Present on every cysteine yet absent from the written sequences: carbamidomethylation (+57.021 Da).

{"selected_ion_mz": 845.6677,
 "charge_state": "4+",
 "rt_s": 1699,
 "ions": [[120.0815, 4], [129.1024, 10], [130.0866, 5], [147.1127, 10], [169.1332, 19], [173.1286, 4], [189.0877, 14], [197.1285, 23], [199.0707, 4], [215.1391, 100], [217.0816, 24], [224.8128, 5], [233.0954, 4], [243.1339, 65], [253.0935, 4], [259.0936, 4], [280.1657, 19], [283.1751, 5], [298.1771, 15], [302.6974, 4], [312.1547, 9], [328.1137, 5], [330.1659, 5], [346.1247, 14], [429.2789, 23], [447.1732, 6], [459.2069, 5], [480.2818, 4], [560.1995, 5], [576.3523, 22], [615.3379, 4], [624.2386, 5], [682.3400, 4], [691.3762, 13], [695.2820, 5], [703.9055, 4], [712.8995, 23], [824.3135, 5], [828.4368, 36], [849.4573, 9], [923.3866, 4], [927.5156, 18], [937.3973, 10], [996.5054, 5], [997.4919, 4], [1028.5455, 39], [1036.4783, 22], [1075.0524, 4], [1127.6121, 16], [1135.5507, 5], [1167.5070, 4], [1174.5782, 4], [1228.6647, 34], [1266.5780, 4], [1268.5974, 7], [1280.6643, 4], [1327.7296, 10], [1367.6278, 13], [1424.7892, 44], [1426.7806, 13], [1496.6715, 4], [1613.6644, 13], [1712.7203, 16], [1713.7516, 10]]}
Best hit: LESEETMVLEAHDAQGDVPVTVTVHDFPGKK isolated at M+1 (leaning); LESEETMVLEAHDAQ[Deamidated]GDVPVTVTVHDFPGKK (doubtful)
Either deamidation, or the instrument picked a heavier isotope.
Organism: Homo sapiens; Neutral mass: 3378.642 Da (M+1 peak)
Assigned peaks for the leading candidate: imm F (120.0815); y1-18 (129.1024); y1-17 (130.0866); y1 (147.1127); VP-28 internal (169.1332); ES-28 internal (189.0877); VP internal (197.1285); ES-18 internal (199.0707); a2 (215.1391); ES internal (217.0816); TM internal (233.0954); b2 (243.1339); HD internal (253.0935); EE internal (259.0936); y5-17^2 (280.1657); PGK internal (283.1751); PVT internal (298.1771); b3-18 (312.1547); ESE-18 internal (328.1137); b3 (330.1659); ESE internal (346.1247); y4 (429.2789); SEET internal (447.1732); b4 (459.2069); y5 (576.3523); y6 (691.3762); y13-18^2 (703.9055); y13^2 (712.8995); y7 (828.4368); y8 (927.5156); y19-18^2 (996.5054); y9 (1028.5455); y10 (1127.6121); y11 (1228.6647); y12 (1327.7296); y13 (1424.7892)

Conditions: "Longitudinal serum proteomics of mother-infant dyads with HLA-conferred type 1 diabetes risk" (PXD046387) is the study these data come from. Organism of origin: Homo sapiens. Conditions of this sample: material: serum; clinical group: HLA-conferred type 1 diabetes risk. enzyme=trypsin. Mass spectrometer Q Exactive HF, fragmentation HCD.